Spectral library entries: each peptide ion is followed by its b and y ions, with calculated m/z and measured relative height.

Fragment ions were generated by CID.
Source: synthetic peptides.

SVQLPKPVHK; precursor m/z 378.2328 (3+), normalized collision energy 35
[147.11, 10] [y1] [187.11, 210] [b2] [315.17, 20] [b3]
[353.22, 40] [y6(2+)] [409.77, 100] [y7(2+)] [473.80, 1000] [y8(2+)]
[480.29, 30] [y4] [493.79, 20] [b9(2+)] [523.33, 40] [y9(2+)]
[705.44, 20] [y6]

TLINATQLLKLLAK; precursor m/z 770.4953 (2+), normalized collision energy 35
[218.15, 10] [y2] [328.22, 30] [b3] [331.23, 80] [y3]
[399.79, 20] [y7(2+)] [442.27, 20] [b4] [444.32, 170] [y4]
[513.30, 60] [b5] [514.35, 40] [y9(2+)] [548.84, 50] [b10(2+)]
[549.87, 50] [y10(2+)] [572.41, 170] [y5] [605.38, 50] [b11(2+)]
[606.89, 370] [y11(2+)] [614.35, 30] [b6] [661.92, 20] [b12(2+)]
[663.43, 1000] [y12(2+)] [685.50, 170] [y6] [697.44, 40] [b13(2+)]
[719.97, 80] [y13(2+)] [742.41, 270] [b7] [798.58, 150] [y7]
[855.49, 80] [b8] [926.64, 200] [y8] [968.58, 150] [b9]
[1027.69, 470] [y9] [1096.67, 50] [b10] [1098.72, 220] [y10]
[1209.76, 150] [b11] [1212.77, 350] [y11] [1322.84, 160] [b12]
[1325.85, 120] [y12] [1393.88, 80] [b13]

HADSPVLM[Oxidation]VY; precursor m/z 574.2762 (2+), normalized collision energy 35
[182.08, 60] [y1] [281.15, 90] [y2] [360.69, 20] [b7(2+)]
[411.16, 20] [b4] [428.18, 80] [y3] [434.21, 300] [b8(2+)]
[483.74, 1000] [b9(2+)] [541.27, 60] [y4] [607.28, 80] [b6]
[720.37, 110] [b7] [737.39, 20] [y6] [867.40, 280] [b8]
[966.47, 170] [b9]

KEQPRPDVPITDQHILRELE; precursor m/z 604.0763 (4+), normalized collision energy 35
[258.14, 10] [b2] [261.14, 40] [y2] [368.71, 20] [b6(2+)]
[386.20, 10] [b3] [390.19, 10] [y3] [418.55, 30] [y10(3+)]
[426.22, 150] [b7(2+)] [455.26, 130] [y7(2+)] [456.25, 20] [y11(3+)]
[459.58, 40] [b12(3+)] [475.76, 70] [b8(2+)] [483.26, 10] [b4]
[488.60, 30] [y12(3+)] [502.26, 30] [b13(3+)] [519.29, 280] [y8(2+)]
[521.62, 40] [y13(3+)] [524.28, 20] [b9(2+)] [546.29, 100] [y4]
[547.95, 360] [b14(3+)] [576.80, 50] [y9(2+)] [580.82, 80] [b10(2+)]
[585.64, 150] [b15(3+)] [592.32, 40] [y15(3+)] [623.34, 40] [b16(3+)]
[627.33, 30] [y10(2+)] [631.35, 40] [b11(2+)] [639.36, 30] [b5]
[644.35, 20] [y16(3+)] [659.37, 370] [y5] [675.37, 80] [b17(3+)]
[676.70, 50] [y17(3+)] [683.87, 30] [y11(2+)] [688.86, 1000] [b12(2+)]
[718.39, 140] [b18(3+)] [719.39, 420] [y18(3+)] [732.40, 120] [y12(2+)]
[736.41, 120] [b6] [752.89, 250] [b13(2+)] [756.08, 350] [b19(3+)]
[762.40, 990] [y19(3+)] [772.46, 300] [y6] [781.93, 170] [y13(2+)]
[821.42, 80] [b14(2+)] [851.44, 30] [b7] [887.97, 10] [y15(2+)]
[909.52, 60] [y7] [934.50, 30] [b16(2+)] [950.51, 60] [b8]
[1014.55, 20] [y17(2+)]

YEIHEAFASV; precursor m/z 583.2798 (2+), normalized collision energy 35
[205.12, 250] [y2] [276.16, 80] [y3] [293.11, 70] [b2]
[380.68, 10] [y7(2+)] [406.20, 30] [b3] [423.22, 90] [y4]
[437.23, 20] [y8(2+)] [481.22, 90] [b8(2+)] [494.26, 50] [y5]
[501.75, 80] [y9(2+)] [524.74, 660] [b9(2+)] [543.26, 90] [b4]
[623.30, 30] [y6] [672.30, 50] [b5] [743.34, 240] [b6]
[760.36, 40] [y7] [873.45, 110] [y8] [890.40, 370] [b7]
[961.44, 1000] [b8] [1048.47, 220] [b9]

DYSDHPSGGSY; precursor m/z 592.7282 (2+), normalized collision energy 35
[182.08, 100] [y1] [269.11, 90] [y2] [279.10, 170] [b2]
[326.13, 30] [y3] [358.14, 10] [b6(2+)] [366.13, 60] [b3]
[383.16, 30] [y4] [401.65, 20] [b7(2+)] [453.68, 40] [y9(2+)]
[458.68, 20] [b9(2+)] [470.19, 60] [y5] [481.16, 30] [b4]
[502.19, 140] [b10(2+)] [535.21, 120] [y10(2+)] [567.24, 160] [y6]
[618.22, 160] [b5] [704.30, 60] [y7] [715.27, 20] [b6]
[802.30, 80] [b7] [819.33, 130] [y8] [859.32, 110] [b8]
[906.36, 1000] [y9] [916.34, 150] [b9] [1003.38, 500] [b10]